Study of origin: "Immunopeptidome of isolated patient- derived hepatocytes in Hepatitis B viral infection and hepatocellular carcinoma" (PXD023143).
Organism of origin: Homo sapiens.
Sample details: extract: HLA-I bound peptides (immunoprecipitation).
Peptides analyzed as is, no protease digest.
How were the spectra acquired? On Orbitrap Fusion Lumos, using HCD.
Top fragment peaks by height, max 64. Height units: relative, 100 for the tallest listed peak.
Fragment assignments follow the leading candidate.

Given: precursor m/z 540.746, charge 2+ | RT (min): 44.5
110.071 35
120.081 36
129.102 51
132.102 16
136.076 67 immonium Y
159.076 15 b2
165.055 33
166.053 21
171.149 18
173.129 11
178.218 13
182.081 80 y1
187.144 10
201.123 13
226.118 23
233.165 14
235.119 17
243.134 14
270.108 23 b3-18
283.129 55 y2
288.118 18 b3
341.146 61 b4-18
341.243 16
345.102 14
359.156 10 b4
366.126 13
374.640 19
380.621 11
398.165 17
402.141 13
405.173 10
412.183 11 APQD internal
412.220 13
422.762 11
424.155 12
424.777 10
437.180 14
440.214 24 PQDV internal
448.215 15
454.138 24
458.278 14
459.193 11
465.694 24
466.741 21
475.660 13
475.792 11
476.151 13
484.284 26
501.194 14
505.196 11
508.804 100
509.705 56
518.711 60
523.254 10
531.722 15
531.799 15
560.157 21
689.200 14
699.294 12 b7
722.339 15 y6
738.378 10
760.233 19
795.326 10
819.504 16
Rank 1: ASEAPQDVTY, 0.99
Modifications: none
Calculated monoisotopic mass: 1079.4771 Da
Matched intensity: 27%
Backbone bonds with an ion: 6 of 9